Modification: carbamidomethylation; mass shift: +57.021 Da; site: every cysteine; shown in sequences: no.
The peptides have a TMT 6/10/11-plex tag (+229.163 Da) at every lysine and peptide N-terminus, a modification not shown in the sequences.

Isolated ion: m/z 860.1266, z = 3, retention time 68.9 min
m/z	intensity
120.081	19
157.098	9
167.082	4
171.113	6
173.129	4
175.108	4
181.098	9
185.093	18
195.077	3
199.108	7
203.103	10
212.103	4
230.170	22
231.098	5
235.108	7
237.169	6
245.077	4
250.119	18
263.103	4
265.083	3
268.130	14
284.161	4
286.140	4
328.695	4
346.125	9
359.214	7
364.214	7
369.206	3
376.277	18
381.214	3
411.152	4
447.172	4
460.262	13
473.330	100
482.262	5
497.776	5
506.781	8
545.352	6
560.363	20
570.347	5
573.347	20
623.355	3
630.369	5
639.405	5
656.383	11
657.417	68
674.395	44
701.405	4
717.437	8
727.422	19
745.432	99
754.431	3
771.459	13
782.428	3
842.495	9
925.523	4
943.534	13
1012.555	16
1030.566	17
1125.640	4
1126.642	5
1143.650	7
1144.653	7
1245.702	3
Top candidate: ETITAPTSLTTEDFANPSPK, 0.99
PTMs: only the fixed ones; Calculated monoisotopic mass: 2577.3580 Da; Explained intensity: 87%; Bond coverage: 13 of 19; Protein: NADH dehydrogenase [ubiquinone] 1 beta subcomplex subunit 11, mitochondrial (NP15.6, Q9V3L7); Residues: 37-56; Precursor neutral mass: 2577.358 Da; Cleavage: one end was not made by the enzyme; Order taken from the database: P6-T7, T10-A15
Interpreted peaks:
120.081,immonium F
157.098,internal PS-CO
167.082,internal PS-H2O
171.113,internal PT-CO
175.108,internal TT-CO
181.098,internal PT-H2O
185.093,internal PS
199.108,internal PT
203.103,internal TT
212.103,internal NP
230.170,cleaved tag
231.098,internal TE
235.108,internal DF-CO
237.169,y2^2
245.077,internal ED
263.103,internal DF
268.130,internal PTS-H2O
286.140,internal PTS
346.125,internal TED
359.214,b1
376.277,y1
447.172,internal TTED
460.262,b2
473.330,y2
545.352,a3
560.363,y3
573.347,b3
639.405,y4-H2O
656.383,b4-H2O
657.417,y4
674.395,b4
717.437,a5
727.422,b5-H2O
745.432,b5
754.431,y5-NH3
771.459,y5
925.523,b7-H2O
943.534,b7
1012.555,b8-H2O
1030.566,b8
1125.640,b9-H2O
1126.642,b9-H2O 13C
1143.650,b9
1144.653,b9 13C

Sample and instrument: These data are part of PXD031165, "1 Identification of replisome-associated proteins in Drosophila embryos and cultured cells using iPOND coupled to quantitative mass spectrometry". The sample was obtained from Drosophila melanogaster. The sample: extract: iPOND streptavidin pull-down of EdU-labelled nascent chromatin; multiplexed conditions: EdU pulse and thymidine chase replicates. The sample was digested using trypsin. The fragments were produced by HCD.